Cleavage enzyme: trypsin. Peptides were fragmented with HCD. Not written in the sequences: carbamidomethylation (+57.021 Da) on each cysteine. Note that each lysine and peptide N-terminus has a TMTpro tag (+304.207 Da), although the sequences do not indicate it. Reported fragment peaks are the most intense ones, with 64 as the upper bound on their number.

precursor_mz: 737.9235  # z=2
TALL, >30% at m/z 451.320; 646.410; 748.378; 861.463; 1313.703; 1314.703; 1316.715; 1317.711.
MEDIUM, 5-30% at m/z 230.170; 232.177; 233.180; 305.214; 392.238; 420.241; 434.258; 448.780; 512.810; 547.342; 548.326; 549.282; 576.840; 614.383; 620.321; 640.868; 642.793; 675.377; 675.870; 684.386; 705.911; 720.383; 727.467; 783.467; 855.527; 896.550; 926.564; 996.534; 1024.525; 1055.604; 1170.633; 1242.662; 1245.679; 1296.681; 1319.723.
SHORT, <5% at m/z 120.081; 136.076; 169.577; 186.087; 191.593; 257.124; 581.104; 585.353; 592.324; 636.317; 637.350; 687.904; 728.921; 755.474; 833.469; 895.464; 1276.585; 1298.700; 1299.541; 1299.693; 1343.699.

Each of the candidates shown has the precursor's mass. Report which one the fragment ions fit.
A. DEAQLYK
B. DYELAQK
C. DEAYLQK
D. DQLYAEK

(A)
Counting the matched b and y ions gives 12 for A, 4 for B, 8 for C and 4 for D.

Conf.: 99%
Explained peaks: 136.08 -> Y immonium | 305.21 -> tag ion | 420.24 -> b1 | 451.32 -> y1 | 549.28 -> b2 | 592.32 -> a3 | 614.38 -> y2 | 620.32 -> b3 | 720.38 -> a4 | 727.47 -> y3 | 728.92 -> precursor-H2O++ | 748.38 -> b4 | 833.47 -> a5 | 855.53 -> y4 | 861.46 -> b5 | 926.56 -> y5 | 996.53 -> a6 | 1024.53 -> b6 | 1055.60 -> y6